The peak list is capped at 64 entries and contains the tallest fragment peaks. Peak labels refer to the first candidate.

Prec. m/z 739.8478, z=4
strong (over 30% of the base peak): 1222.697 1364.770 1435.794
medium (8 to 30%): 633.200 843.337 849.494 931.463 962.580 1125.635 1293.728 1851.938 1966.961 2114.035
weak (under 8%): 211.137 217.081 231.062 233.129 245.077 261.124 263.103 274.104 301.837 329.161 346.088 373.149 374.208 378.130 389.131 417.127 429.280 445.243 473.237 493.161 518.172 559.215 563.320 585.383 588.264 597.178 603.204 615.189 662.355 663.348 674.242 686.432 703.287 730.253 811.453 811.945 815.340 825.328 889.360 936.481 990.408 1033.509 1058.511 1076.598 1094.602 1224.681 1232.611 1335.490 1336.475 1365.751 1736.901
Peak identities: y4 at 429.28; y5 at 585.38; y6 at 686.43; y7 at 849.49; y8 at 962.58; y9 at 1125.64; y9++ at 563.32; y10 at 1222.70; y11 at 1293.73; y12 at 1364.77; y13 at 1435.79; y14++ at 811.45; y15 at 1736.90; y16 at 1851.94; y17 at 1966.96; y18 at 2114.04; b2 at 217.08; b3 at 274.10; b4 at 389.13; b5 at 518.17; b6 at 633.20; b7 at 730.25; b8 at 843.34; b9 at 990.41; b12 at 1335.49; b6-H2O at 615.19; b8-H2O at 825.33; a8 at 815.34; internal-DD at 231.06; internal-PY-CO at 233.13; internal-DE at 245.08; internal-PY at 261.12; internal-FD at 263.10; internal-WAA at 329.16; internal-DDD at 346.09; internal-DWA at 373.15; internal-PYL at 374.21; internal-FDD at 378.13; internal-GDED at 417.13; internal-APYL at 445.24; internal-DPLF at 473.24; internal-PLFDD at 588.26
Hits:
- SEGDEDPLFDDDWAAAPYLYTRPGKK	secure, 99%
Elemental formula: C133H190N32O45
Monoisotopic mass: 2955.3563 Da
Error: +2.0 ppm
Explained intensity: 86%
Backbone bonds with an ion: 21 of 25
Taxon: Sordaria macrospora
Neutral mass: 2955.362 Da
Order taken from the database: S1-E2, P23-K26

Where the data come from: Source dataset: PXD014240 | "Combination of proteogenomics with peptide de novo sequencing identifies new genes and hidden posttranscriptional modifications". Taxon: Sordaria macrospora. Recorded for this sample: strain: R19027 (wild type); genotype: wild type; genome: PRJNA391581; material: mycelium; time: 7 days; medium: BMM liquid medium; method: trypsin digestion, pH 8. Protease for the digest: trypsin.